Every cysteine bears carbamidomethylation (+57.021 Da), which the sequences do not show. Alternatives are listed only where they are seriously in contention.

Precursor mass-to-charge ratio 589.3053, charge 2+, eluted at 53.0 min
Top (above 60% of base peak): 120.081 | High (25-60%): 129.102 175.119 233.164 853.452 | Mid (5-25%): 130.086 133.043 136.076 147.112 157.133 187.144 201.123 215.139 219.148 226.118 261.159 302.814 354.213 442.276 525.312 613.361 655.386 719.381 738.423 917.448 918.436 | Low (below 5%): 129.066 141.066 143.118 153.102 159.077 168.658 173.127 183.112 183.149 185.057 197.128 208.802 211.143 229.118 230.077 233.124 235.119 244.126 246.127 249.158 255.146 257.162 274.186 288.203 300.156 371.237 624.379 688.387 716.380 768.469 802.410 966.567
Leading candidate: FIDNVM(ox)APVR [confident]
Mods: oxidation on M6
Calculated mass: 1176.5961 Da
Matched intensity: 58%
Backbone bonds with an ion: 7 of 9
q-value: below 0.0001
Protein match: Dihydroorotase (pyrC, B4EYX5)
Observed mass: 1176.596 Da
Order not fixed by the main ion series: F1-I2, V5-M6
Peak identities:
- immonium F, 120.081
- y8-CH4SO+, 853.452
- a2+, 233.164
- y1+, 175.119
- y7-CH4SO+, 738.423
- y5-CH4SO+, 525.312
- y3-NH3+, 354.213
- y4+, 442.276
- y8+, 917.448
- internal ID-CO, 201.123
- b2+, 261.159
- internal DN, 230.077
- y3+, 371.237
- y6-CH4SO+, 624.379
- internal ID, 229.118
- y2-NH3+, 257.162
- internal PV, 197.128
- y2+, 274.186
- y7+, 802.410
- y6+, 688.387

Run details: The study covers Candida albicans and Proteus mirabilis HI4320. Experimental condition: strain: HI4320; medium: KBM cell culture medium; treatment: none (unconditioned medium); time: 5 h. The peptides result from digestion with trypsin. Spectra were acquired on Q Exactive HF.